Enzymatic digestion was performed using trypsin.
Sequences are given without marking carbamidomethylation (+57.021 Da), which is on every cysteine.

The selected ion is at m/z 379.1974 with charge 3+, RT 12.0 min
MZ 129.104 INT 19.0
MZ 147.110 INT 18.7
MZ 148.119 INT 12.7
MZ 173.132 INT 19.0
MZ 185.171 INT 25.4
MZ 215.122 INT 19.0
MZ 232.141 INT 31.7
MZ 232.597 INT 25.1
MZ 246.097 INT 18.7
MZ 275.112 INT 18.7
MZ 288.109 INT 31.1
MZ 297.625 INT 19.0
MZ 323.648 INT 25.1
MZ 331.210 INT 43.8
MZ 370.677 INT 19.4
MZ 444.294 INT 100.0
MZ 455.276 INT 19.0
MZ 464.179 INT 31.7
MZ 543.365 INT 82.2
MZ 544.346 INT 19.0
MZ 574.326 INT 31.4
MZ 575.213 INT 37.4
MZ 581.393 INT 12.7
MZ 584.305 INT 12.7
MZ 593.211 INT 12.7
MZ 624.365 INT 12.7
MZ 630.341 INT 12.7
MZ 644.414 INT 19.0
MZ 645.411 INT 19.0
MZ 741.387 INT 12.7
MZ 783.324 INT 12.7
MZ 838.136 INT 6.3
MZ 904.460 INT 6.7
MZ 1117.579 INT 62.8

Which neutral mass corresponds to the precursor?
1134.570 Da, the result of (m/z minus 1.00728) times 3.

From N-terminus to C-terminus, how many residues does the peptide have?
10 residues long.

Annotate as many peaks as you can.
| m/z | ion |
|---|---|
| 232.141 | y2 |
| 331.210 | y3 |
| 444.294 | y4 |
| 543.365 | y5 |
| 644.414 | y6 |
| 904.460 | b8 |
| 575.213 | b5-H2O |
| 288.109 | b5-H2O++ |

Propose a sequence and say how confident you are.
HGCHTVIVGR, 0.99

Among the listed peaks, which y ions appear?
y2, y3, y4, y5 and y6.

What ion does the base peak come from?
The ion at m/z 444.294 is y4, corresponding to the last 4 residues (IVGR), charge 1+.